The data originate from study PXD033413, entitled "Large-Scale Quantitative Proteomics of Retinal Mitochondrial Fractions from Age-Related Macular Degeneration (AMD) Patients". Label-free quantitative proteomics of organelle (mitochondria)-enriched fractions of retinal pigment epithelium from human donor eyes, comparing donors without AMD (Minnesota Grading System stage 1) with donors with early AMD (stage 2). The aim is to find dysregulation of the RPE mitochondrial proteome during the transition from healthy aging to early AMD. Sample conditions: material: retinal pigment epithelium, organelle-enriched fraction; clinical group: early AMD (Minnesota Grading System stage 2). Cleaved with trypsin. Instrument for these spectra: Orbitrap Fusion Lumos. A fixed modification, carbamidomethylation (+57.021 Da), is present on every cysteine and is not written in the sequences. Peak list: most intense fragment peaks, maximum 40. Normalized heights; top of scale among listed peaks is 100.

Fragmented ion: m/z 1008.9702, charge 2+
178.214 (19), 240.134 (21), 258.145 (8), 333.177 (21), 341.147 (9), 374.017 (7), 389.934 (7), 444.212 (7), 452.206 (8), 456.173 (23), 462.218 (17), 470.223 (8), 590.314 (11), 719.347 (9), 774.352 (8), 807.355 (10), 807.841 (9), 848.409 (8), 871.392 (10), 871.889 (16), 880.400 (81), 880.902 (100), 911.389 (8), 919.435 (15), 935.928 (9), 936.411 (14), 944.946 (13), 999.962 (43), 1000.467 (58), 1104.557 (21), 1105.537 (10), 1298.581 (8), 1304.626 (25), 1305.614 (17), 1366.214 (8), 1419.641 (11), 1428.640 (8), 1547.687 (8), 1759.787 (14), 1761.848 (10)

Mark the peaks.
240.13 b2-H2O, 258.15 b2, 333.18 y3, 341.15 PDQ internal, 444.21 y4-H2O, 452.21 b4-H2O, 456.17 PDQD internal, 462.22 y4, 470.22 b4, 590.31 y5, 719.35 y6, 774.35 y14 2+, 848.41 y7, 871.39 b16 2+, 871.89 y16-NH3 2+, 880.40 y16 2+, 880.90 y16 2+ isotope, 919.44 y8, 935.93 b17 2+, 999.96 prec-H2O 2+, 1000.47 prec-NH3 2+, 1104.56 y10, 1298.58 b12, 1304.63 y12, 1419.64 y13, 1759.79 y16

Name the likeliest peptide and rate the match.
1) EKPDQDAEGKAEEKEGEK [0.99]

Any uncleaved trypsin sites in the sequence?
2, namely after K10 and K14.

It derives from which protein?
Brain acid soluble protein 1 (BASP1, P80723), residues 56 to 73.

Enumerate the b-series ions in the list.
b2, b4, b12, b16 and b17.